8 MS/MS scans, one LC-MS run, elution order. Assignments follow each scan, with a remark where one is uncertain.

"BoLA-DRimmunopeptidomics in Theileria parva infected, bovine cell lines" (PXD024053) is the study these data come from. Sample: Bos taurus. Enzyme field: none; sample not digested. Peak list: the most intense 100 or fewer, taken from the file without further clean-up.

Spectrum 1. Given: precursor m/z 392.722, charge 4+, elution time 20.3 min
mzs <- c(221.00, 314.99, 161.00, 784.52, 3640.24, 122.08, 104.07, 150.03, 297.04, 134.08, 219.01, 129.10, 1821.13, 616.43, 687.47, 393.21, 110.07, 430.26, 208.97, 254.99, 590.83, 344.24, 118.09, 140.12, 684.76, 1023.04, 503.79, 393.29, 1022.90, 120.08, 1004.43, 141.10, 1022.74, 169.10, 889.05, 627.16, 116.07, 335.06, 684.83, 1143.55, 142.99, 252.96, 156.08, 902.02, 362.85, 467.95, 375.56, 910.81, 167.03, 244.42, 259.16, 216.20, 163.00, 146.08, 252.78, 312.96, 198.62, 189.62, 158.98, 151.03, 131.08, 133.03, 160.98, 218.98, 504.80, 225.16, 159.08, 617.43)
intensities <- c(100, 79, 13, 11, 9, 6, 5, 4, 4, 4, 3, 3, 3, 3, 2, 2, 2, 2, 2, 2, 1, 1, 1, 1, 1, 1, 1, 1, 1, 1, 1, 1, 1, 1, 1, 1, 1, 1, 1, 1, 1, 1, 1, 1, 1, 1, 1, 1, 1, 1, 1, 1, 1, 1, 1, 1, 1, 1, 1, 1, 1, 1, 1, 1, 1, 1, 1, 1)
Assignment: KKMFETMRLLATV [likely, 70%]
Peak annotations:
b2++: 129.10
y10++: 590.83
y1+: 118.09
immonium F: 120.08

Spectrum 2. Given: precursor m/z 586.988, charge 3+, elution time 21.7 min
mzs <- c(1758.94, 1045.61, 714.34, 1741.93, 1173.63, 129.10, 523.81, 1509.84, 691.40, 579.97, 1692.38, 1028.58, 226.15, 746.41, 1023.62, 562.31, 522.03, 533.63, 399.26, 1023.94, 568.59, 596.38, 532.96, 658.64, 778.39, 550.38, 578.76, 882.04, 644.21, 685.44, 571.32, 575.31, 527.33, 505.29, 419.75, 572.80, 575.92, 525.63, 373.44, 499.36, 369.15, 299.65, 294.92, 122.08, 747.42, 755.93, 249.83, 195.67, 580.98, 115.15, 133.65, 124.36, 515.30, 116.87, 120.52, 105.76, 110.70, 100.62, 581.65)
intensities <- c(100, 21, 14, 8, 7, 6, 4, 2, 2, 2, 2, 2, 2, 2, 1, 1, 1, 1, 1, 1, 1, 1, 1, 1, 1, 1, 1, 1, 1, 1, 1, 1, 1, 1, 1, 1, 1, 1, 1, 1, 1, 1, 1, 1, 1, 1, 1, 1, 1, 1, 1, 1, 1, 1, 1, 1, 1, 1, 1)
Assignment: none found

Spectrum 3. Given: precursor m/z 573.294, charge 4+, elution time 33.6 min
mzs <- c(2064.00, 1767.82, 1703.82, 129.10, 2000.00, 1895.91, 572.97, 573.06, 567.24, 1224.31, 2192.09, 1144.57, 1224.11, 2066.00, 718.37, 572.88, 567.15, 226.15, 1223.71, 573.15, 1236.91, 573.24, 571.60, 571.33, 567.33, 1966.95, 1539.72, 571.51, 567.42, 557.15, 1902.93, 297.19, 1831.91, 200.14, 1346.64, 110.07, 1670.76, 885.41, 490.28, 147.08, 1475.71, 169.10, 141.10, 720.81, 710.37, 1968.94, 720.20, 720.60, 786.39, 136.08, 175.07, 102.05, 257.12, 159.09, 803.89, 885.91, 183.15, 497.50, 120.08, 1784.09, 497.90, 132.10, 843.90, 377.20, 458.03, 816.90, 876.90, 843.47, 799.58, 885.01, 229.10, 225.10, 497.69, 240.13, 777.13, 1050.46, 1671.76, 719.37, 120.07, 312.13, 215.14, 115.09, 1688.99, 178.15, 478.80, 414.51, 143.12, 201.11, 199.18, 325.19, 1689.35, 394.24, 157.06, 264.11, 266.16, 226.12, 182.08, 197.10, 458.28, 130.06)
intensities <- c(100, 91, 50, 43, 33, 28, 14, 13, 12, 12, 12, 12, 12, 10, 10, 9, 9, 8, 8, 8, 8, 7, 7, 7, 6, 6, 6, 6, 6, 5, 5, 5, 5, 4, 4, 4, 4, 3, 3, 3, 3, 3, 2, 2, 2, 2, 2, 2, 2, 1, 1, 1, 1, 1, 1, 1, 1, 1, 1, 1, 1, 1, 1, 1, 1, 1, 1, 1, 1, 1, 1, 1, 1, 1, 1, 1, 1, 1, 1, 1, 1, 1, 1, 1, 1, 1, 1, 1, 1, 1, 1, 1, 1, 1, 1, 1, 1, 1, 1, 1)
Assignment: KAEALAQISSAFEDLEQALQQ [unlikely, 35%]
Peak annotations:
b16+: 1703.82
b18+: 1902.93
b17+: 1831.91
b2+: 200.14
y1+: 147.08
immonium E: 102.05
y2-H2O+: 257.12
immonium F: 120.08
b16-NH3++: 843.90

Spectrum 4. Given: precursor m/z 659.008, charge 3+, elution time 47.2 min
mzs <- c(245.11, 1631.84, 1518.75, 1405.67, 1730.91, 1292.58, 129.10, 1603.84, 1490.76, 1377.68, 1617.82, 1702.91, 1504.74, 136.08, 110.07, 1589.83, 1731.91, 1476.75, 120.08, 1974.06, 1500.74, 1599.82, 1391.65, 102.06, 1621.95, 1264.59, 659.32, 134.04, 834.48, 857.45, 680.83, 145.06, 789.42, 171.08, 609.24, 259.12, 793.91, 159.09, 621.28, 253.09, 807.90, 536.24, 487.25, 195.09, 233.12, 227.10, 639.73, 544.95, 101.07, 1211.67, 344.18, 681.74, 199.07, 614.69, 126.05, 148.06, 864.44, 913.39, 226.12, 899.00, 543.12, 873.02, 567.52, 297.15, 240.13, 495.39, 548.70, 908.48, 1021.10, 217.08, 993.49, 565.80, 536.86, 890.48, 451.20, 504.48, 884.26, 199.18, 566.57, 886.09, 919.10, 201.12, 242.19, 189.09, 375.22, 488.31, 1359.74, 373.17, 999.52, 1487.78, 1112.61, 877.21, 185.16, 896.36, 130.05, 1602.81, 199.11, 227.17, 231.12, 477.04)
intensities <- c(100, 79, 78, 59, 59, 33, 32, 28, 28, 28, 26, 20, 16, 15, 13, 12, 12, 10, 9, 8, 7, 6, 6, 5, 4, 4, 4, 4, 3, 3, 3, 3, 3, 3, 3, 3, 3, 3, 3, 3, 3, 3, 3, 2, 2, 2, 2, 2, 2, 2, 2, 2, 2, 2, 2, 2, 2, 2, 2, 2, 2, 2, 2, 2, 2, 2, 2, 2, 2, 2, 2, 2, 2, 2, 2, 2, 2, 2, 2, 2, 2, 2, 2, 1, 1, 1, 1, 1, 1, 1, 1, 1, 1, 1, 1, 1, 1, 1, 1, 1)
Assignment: KDEFTYEKGGHIILVPE [probable, 95%]
Calculated mass: 1974.0098 Da
Cleavages seen: 9 of 16
Source protein: E3 ubiquitin-protein ligase RNF13 (RNF13, Q0VD51)
Position in protein: 159-175
Peak annotations:
y2+: 245.11
b14+: 1631.84
b13+: 1518.75
b12+: 1405.67
b15+: 1730.91
b11+: 1292.58
a14+: 1603.84
a13+: 1490.76
a12+: 1377.68
a15+: 1702.91
immonium Y: 136.08
immonium H: 110.07
b15+ iso1: 1731.91
immonium F: 120.08
b13-H2O+: 1500.74
immonium E: 102.06
a11+: 1264.59
b5+: 621.28
b14-NH3++: 807.90
internal GH: 195.09
b2-NH3+: 227.10
y3+: 344.18
y1+: 148.06
b7+: 913.39
b2-H2O+: 226.12
internal II-CO: 199.18
b3+: 373.17
b7-NH3+: 896.36
y1-H2O+: 130.05
internal II: 227.17

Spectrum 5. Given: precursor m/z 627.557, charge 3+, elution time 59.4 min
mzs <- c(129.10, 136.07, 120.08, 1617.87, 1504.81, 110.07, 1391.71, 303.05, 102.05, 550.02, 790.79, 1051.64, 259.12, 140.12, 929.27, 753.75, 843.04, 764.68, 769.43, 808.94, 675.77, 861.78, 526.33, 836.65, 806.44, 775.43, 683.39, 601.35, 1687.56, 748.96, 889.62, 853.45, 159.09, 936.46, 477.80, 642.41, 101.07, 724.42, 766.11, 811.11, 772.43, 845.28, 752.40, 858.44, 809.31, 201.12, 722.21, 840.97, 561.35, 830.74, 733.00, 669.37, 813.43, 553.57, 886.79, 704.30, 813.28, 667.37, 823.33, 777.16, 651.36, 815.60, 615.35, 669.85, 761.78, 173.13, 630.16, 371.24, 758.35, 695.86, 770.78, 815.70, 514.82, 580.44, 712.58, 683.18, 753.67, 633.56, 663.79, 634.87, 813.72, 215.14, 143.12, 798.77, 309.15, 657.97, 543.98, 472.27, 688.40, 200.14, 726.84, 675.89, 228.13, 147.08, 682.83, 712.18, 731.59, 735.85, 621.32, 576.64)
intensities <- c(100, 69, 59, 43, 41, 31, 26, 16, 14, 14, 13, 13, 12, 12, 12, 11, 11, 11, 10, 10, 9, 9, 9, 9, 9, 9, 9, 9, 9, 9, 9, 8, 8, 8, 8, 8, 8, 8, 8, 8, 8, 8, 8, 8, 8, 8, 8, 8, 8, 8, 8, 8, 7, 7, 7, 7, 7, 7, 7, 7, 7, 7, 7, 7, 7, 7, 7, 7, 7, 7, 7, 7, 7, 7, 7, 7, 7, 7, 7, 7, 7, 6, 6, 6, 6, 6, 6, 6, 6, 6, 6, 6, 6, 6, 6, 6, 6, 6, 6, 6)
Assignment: not identified

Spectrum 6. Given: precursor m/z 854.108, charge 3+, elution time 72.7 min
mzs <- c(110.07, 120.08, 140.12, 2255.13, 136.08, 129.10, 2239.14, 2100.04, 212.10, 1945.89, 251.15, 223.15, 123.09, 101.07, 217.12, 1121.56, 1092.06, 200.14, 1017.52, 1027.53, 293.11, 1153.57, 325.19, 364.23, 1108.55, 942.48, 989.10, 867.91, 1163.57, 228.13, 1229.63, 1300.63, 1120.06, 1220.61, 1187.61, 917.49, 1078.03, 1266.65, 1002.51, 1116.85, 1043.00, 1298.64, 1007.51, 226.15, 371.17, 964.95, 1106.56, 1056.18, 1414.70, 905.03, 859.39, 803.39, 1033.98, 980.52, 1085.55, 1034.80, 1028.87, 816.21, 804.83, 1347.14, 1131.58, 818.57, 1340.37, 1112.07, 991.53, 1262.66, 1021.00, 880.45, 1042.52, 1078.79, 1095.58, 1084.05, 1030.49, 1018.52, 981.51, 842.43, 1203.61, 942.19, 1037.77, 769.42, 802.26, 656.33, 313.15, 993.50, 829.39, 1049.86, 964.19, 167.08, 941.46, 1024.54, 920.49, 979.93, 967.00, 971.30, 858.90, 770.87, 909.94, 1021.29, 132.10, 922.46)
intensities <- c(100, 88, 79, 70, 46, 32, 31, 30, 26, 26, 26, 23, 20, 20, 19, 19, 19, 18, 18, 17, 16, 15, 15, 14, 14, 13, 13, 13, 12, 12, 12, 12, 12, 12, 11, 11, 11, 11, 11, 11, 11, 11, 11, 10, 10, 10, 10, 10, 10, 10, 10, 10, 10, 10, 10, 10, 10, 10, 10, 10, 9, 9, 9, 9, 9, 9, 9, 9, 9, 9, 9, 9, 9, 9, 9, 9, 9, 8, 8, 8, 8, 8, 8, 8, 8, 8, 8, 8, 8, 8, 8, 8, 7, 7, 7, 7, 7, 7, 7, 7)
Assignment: no peptide assigned

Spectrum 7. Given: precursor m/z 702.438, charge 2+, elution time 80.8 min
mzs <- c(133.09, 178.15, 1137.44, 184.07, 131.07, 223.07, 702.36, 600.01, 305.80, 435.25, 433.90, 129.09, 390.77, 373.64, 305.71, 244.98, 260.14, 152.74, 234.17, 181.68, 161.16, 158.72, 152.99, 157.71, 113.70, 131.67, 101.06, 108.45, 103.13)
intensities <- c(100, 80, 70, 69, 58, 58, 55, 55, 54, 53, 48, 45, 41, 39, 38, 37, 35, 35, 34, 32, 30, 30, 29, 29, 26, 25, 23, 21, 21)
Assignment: no peptide assigned

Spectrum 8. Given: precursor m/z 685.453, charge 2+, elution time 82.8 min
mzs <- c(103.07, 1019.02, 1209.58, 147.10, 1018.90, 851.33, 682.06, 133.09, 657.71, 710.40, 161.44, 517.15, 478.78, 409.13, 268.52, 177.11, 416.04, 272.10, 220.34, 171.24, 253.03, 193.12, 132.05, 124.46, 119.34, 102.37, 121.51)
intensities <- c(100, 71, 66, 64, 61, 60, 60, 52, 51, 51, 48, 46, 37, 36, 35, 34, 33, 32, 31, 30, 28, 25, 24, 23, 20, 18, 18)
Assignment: unidentified